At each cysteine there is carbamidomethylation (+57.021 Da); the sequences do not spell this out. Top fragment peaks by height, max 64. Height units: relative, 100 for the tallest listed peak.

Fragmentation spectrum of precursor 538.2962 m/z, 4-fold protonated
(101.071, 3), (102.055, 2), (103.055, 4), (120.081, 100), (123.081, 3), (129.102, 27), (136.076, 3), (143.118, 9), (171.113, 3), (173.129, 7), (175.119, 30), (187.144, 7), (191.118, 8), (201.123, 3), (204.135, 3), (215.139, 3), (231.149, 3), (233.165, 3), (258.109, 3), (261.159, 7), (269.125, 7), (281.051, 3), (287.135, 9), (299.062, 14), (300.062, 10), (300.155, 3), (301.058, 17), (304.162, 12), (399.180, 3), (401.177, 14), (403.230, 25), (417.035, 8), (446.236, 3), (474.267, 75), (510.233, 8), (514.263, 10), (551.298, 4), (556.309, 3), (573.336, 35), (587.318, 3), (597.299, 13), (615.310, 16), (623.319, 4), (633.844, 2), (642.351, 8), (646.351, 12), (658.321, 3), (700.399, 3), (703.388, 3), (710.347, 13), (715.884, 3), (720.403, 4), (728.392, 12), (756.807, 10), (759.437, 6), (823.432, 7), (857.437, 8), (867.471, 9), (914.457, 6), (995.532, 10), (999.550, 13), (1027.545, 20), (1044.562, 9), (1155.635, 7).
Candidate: RDELTLEGIKQFFVAVER 99%
Modifications: none
Calculated mass: 2149.1532 Da
Precursor mass error: +1.2 ppm
Cleavages seen: 15 of 17
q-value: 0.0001
Observed mass: 2149.156 Da
Order not fixed by the main ion series: R1-E3
Fragment annotation:
imm(Q)	101.071
imm(E)	102.055
imm(F)	120.081
int(GI-CO)	143.118
int(GI)	171.113
y1	175.119
int(LT-CO)	187.144
int(LT)	215.139
y2-NH3	287.135
int(LEG)	300.155
y2	304.162
b3	401.177
y3	403.230
y4	474.267
b4	514.263
int(KQFF)	551.298
y5-NH3	556.309
y5	573.336
a5	587.318
b5-H2O	597.299
b5	615.310
b11-NH3^2+	633.844
b11^2+	642.351
a6	700.399
b12^2+	715.884
y6	720.403
b6	728.392
b7	857.437
y7	867.471
b8	914.457
y8	995.532
a9	999.550
b9	1027.545
b10	1155.635

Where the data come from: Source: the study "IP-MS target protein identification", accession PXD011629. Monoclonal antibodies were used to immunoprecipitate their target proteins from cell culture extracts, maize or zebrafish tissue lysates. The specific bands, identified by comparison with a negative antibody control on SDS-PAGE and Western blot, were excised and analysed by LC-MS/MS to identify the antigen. Protease used: trypsin. Frag. method: HCD.